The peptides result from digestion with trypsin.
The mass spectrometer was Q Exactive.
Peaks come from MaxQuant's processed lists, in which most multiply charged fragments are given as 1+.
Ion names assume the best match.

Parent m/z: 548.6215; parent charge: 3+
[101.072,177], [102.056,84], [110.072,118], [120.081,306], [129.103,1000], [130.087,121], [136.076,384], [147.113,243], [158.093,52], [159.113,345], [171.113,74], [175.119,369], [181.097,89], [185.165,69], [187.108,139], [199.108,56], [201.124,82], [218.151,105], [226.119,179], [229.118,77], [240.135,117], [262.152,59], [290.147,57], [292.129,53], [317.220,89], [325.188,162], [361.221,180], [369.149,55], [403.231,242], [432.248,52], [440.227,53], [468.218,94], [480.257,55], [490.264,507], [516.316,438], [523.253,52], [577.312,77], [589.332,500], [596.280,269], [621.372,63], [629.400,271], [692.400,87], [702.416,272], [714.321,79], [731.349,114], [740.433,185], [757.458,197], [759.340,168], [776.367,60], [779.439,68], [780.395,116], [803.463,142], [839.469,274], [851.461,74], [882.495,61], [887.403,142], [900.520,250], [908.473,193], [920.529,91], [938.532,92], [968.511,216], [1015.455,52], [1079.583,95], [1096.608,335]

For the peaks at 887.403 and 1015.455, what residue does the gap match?
The residue mass of glutamine (Q) is 128.059, which matches the gap of 128.052.

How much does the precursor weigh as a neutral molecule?
That works out to 1642.843 Da: (m/z − 1.00728) × 3.

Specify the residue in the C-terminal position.
R = arginine.

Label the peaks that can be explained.
175.12 (y1+ +R) | 290.15 (y2+ +D) | 403.23 (y3+ +L) | 516.32 (y4+ +L) | 629.40 (y5+ +L) | 757.46 (y6+ +Q) | 369.15 (b4+) | 468.22 (b5+ +V) | 596.28 (b6+ +Q) | 759.34 (b7+ +Y) | 887.40 (b8+ +Q) | 1015.46 (b9+ +Q) | 158.09 (y1-NH3+) | 740.43 (y6-NH3+) | 440.23 (a5+) | 731.35 (a7+) | 101.07 (Q immonium) | 110.07 (H immonium) | 136.08 (Y immonium)

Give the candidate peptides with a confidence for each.
SGSHVQYQQLLLDR [99%]

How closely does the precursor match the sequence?
m/z calculated: 548.6215. Resulting error: 0.0 ppm.